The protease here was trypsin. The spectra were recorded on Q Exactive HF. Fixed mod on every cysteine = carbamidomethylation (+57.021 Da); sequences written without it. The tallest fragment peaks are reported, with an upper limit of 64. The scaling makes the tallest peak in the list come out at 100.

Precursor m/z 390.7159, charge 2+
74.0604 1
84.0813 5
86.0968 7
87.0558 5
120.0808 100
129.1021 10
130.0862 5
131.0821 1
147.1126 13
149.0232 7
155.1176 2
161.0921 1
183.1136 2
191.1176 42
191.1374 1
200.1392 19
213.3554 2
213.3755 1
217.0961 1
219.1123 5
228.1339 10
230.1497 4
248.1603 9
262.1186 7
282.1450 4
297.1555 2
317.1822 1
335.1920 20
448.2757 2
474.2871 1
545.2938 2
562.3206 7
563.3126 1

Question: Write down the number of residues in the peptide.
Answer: A total of 7 residues.

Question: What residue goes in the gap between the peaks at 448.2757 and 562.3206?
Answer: Peak-to-peak difference 114.0449; matches asparagine (N), residue mass 114.0429.

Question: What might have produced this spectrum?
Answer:
* AFNISTK - 99%

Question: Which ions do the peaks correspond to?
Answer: 147.1126 y1, 248.1603 y2, 335.1920 y3, 448.2757 y4, 562.3206 y5, 219.1123 b2, 129.1021 y1-H2O, 130.0862 y1-NH3, 230.1497 y2-H2O, 317.1822 y3-H2O, 545.2938 y5-NH3, 191.1176 a2, 200.1392 NI-CO internal, 228.1339 NI internal, 262.1186 FN internal, 74.0604 immonium T, 84.0813 immonium K-NH3, 86.0968 immonium L/I, 87.0558 immonium N, 120.0808 immonium F

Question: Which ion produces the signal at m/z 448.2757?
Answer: The ion y4 gives the peak at m/z 448.2757; it corresponds to the last 4 residues (ISTK), charge 1+.

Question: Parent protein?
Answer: Uncharacterized conserved protein GlcG, DUF336 family (SAMN04488557_3232, A0A1I7NSI8, Hyphomicrobium facile), residues 62 to 68; number of other genes with the same peptide: 1.